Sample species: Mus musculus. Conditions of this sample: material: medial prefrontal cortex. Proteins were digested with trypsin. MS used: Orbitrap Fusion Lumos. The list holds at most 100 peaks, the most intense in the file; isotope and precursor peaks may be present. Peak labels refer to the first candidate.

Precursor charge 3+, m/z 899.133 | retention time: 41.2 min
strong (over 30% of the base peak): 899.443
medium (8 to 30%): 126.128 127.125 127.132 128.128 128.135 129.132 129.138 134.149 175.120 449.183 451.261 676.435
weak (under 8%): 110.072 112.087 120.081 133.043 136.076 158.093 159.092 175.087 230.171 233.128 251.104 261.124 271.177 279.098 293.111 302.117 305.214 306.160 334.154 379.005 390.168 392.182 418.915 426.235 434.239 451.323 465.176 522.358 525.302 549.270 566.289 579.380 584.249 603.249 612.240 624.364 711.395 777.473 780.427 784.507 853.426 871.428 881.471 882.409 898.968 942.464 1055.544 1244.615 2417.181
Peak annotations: 126.128: reporter ion, 127.125: reporter ion, 127.132: reporter ion, 128.128: reporter ion, 128.135: reporter ion, 129.132: reporter ion, 129.138: reporter ion, 133.043: immonium C(cam), 134.149: reporter ion, 136.076: immonium Y, 305.214: tag ion, 451.323: y1, 525.302: b2, 579.380: y2, 624.364: b3, 676.435: y3, 711.395: b4, 777.473: y4, 853.426: b5-18, 871.428: b5, 942.464: b6, 1055.544: b7
Match: (+304.21)-GYVSC(+57.02)ALGC(+57.02)PYEGSITPQK(+304.21) 0.99
Intensity explained: 46% | Cleavages seen: 10 of 18 | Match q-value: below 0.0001 | Protein: 3-hydroxy-3-methylglutaryl-CoA lyase, cytoplasmic (Hmgcll1, Q8JZS7) | Location: 181-199 | Order not shown by the fragments: G1-Y2, G8-I15